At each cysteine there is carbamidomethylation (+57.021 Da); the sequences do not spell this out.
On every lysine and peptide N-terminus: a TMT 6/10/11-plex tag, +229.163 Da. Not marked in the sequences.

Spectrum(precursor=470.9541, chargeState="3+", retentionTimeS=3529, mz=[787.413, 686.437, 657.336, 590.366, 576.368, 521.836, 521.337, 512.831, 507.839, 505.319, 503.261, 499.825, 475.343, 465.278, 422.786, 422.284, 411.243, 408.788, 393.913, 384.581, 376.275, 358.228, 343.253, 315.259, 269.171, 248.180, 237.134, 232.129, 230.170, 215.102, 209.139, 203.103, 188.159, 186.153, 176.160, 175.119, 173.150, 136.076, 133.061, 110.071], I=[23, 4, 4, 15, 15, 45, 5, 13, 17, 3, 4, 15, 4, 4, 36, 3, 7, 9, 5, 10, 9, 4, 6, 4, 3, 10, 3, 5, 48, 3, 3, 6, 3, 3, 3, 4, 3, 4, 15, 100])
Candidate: LSGKPTHVN (good, 95%)
Modified residues: only the fixed ones
Molecular formula: C57[13C]8H109N15[15N]2O17
Calculated mass: 1409.8396 Da
Mass error: +0.6 ppm
Matched intensity: 63%
Observed mass: 1409.840 Da
Stretches of unproven order: S2-K4, P5-T6
Assignments: 110.071 imm H; 133.061 y1; 209.139 internal HV-CO; 215.102 y2-NH3; 230.170 cleaved tag; 232.129 y2; 237.134 internal HV; 315.259 a1; 343.253 b1; 422.786 b4++; 465.278 p-NH3+++; 512.831 b6-H2O++; 521.836 b6++; 590.366 b7++

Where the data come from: Sample organism: Equus caballus. Sample details: material: saliva; mixed conditions: acute abdominal disease and healthy horses with pooled internal standard. The proteins were cleaved with trypsin. Instrument used: Q Exactive Plus.